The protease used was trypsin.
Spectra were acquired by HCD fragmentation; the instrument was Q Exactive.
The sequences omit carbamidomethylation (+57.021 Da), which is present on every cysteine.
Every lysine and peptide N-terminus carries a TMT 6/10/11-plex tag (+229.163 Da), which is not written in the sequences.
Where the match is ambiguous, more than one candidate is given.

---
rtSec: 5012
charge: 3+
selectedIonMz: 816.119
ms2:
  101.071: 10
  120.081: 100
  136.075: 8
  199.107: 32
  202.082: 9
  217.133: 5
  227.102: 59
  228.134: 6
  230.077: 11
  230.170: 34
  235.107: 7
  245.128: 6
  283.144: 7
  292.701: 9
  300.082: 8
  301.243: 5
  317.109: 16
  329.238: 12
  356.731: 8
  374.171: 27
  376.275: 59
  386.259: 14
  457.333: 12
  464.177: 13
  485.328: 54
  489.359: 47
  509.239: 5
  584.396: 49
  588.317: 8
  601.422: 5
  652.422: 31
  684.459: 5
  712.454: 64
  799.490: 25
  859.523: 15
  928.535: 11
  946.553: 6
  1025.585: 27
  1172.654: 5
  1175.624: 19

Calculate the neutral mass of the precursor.
Subtract 1.00728 from the m/z and multiply the result by 3: 2445.335 Da.

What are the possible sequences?
VGVVQFSNDVFPEFYLK
Assignment confidence: 99%

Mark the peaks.
101.071 immonium Q, 120.081 immonium F, 136.075 immonium Y, 199.107 int PE-CO, 202.082 int SN, 217.133 int FP-CO, 227.102 int PE, 228.134 int VQ, 230.077 int ND, 230.170 cleaved tag, 235.107 int FS, 245.128 int FP, 301.243 a1, 317.109 int SND, 329.238 b1, 374.171 int FPE, 376.275 y1, 386.259 b2, 457.333 a3, 464.177 int FSND, 485.328 b3, 489.359 y2, 584.396 b4, 652.422 y3, 684.459 a5, 712.454 b5, 799.490 y4, 859.523 b6, 928.535 y5, 946.553 b7, 1025.585 y6, 1172.654 y7, 1175.624 b9